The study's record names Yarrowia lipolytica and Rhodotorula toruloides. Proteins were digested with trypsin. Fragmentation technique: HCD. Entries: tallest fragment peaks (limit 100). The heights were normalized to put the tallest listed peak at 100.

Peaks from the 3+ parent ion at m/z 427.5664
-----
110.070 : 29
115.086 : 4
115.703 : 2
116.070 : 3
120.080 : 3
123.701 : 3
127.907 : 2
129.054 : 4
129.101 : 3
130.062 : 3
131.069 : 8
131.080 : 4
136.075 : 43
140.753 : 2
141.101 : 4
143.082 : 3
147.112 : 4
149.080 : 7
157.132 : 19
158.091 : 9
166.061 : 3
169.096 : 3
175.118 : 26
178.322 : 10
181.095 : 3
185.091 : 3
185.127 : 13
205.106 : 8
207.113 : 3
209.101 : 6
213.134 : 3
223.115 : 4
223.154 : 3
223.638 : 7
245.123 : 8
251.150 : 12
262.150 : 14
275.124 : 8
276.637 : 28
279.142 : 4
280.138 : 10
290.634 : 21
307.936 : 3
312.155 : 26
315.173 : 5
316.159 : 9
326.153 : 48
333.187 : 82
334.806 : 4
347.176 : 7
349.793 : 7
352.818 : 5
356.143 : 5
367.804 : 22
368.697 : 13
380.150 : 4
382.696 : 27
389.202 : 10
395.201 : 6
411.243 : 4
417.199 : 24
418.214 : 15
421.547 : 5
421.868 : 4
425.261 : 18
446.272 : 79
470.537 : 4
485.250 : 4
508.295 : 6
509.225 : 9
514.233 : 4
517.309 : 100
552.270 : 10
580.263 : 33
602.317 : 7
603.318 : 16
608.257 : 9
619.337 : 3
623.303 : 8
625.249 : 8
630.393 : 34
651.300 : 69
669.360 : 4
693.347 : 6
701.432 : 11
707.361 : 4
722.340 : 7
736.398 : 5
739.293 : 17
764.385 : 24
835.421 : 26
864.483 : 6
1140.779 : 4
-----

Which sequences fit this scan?
AAHHYALAIASR (0.99)

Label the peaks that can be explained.
110.070 = imm. H | 115.086 = a2 | 136.075 = imm. Y | 143.082 = b2 | 157.132 = internal AL-CO | 158.091 = y1-NH3 | 175.118 = y1 | 185.127 = internal AL | 209.101 = b4^2 | 223.638 = y4^2 | 245.123 = y2-NH3 | 262.150 = y2 | 275.124 = internal HH | 280.138 = b3 | 290.634 = b5^2 | 315.173 = y3-H2O | 316.159 = y3-NH3 | 326.153 = b6^2 | 333.187 = y3 | 382.696 = b7^2 | 389.202 = a4 | 417.199 = b4 | 418.214 = b8^2 | 446.272 = y4 | 485.250 = internal HYAL | 509.225 = internal AHHY | 517.309 = y5 | 552.270 = a5 | 580.263 = b5 | 623.303 = a6 | 630.393 = y6 | 651.300 = b6 | 701.432 = y7 | 764.385 = b7 | 835.421 = b8 | 864.483 = y8

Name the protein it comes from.
Proteophosphoglycan 5 (FGENESH: predicted gene_1.325, A0A0K3C4D8, Rhodotorula toruloides), residues 653 to 664.